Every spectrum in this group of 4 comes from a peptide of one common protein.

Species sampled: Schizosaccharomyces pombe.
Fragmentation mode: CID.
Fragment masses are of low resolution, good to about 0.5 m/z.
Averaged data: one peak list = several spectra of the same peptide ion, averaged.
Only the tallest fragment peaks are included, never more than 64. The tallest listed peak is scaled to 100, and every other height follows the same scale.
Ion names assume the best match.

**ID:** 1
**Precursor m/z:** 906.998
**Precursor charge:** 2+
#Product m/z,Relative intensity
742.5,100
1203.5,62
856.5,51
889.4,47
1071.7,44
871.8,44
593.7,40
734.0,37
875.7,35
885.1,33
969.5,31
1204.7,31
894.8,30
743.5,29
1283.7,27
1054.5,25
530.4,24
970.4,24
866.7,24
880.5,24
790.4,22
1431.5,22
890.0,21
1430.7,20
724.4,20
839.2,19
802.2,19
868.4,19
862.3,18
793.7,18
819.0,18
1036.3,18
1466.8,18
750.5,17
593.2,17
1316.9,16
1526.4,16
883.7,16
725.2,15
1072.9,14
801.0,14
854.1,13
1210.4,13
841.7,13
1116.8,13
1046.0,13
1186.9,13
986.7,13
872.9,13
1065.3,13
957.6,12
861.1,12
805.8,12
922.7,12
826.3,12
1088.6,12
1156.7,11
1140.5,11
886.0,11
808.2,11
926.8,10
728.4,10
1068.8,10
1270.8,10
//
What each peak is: 530.4: y4 | 724.4: y6-H2O | 742.5: y6 | 743.5: y6 13C | 856.5: y7 | 957.6: b9 | 969.5: y8 | 970.4: y8 13C | 1054.5: b10-NH3 | 1071.7: b10 | 1116.8: y9 | 1203.5: y10 | 1204.7: y10 13C | 1283.7: b12 | 1316.9: y11 | 1430.7: y12 | 1431.5: y12 13C
Match: LLGVNISM(+15.99)LNPDLEIR
Match probability: 99%

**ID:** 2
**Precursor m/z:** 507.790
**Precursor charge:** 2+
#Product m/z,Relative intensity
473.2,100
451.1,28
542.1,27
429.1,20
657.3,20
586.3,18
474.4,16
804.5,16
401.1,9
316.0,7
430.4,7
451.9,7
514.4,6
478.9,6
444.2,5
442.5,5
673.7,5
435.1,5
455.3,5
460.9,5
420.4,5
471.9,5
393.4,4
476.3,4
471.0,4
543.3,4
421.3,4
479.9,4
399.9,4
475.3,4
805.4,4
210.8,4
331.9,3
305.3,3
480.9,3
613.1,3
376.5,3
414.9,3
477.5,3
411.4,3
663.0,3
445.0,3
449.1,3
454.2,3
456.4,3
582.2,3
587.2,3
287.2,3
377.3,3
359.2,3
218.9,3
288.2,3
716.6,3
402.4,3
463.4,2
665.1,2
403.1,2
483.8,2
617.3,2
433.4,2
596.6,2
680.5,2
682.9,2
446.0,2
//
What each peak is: 429.1: b4 | 451.1: y8(2+) | 473.2: y4 | 474.4: y4 13C | 542.1: b5 | 586.3: y5 | 587.2: y5 13C | 657.3: y6 | 804.5: y7 | 805.4: y7 13C
Match: LPFAIPSNR
Match probability: 99%

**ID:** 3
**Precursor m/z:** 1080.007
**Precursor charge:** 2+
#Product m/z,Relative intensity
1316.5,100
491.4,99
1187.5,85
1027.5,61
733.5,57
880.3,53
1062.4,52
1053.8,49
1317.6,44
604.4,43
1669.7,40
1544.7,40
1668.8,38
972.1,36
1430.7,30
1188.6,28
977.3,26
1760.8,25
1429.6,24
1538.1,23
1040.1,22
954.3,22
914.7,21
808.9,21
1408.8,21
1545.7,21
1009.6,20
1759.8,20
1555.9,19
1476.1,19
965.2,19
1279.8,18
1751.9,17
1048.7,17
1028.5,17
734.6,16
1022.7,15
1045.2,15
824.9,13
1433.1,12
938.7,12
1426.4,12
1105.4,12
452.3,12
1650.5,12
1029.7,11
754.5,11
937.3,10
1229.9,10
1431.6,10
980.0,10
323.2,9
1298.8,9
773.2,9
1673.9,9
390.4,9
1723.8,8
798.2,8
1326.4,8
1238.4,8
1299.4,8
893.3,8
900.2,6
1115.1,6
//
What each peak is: 390.4: y3 | 491.4: y4 | 604.4: y5 | 733.5: y6 | 734.6: y6 13C | 773.2: y12(2+) | 880.3: y7 | 954.3: b9-H2O | 1027.5: y8 | 1028.5: y8 13C | 1187.5: y9 | 1188.6: y9 13C | 1299.4: y10-NH3 | 1316.5: y10 | 1317.6: y10 13C | 1426.4: b12 | 1429.6: y11 | 1544.7: y12 | 1545.7: y12 13C | 1555.9: b13 | 1668.8: b14 | 1669.7: b14 13C | 1751.9: b15-H2O | 1759.8: y14 | 1760.8: y14 13C
Match: LTGQSQDLEC(+57.02)FFEITQSR
Match probability: 99%

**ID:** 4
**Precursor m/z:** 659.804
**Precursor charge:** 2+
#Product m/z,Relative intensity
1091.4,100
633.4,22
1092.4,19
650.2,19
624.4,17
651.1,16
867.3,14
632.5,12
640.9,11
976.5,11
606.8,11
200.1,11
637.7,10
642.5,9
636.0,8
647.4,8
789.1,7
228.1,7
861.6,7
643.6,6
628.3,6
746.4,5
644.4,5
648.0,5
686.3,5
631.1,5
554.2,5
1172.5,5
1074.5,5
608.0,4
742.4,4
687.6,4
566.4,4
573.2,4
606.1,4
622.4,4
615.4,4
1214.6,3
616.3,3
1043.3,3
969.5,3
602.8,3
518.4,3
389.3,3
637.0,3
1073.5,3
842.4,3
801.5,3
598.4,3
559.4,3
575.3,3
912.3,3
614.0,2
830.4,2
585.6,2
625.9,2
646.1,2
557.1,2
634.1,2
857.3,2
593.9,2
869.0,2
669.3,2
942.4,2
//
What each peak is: 200.1: a2 | 228.1: b2 | 389.3: y3 | 518.4: y4 | 573.2: b5 | 602.8: y10(2+) | 615.4: y5-H2O | 633.4: y5 | 669.3: b6-NH3 | 686.3: b6 | 746.4: y6 | 912.3: b8-H2O | 976.5: y8 | 1073.5: y9-H2O | 1074.5: y9-NH3 | 1091.4: y9 | 1092.4: y9 13C | 1172.5: b10
Match: NIDDDIDEIEK
Match probability: 99%

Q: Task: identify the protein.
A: Ribosome quality control complex subunit 1 (rqc1, O13796).

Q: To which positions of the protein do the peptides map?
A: NIDDDIDEIEK (124-134), LLGVNISMLNPDLEIR (174-189), LTGQSQDLECFFEITQSR (234-251), LPFAIPSNR (330-338).

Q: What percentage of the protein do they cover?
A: 54 of the 656 residues, or 8%.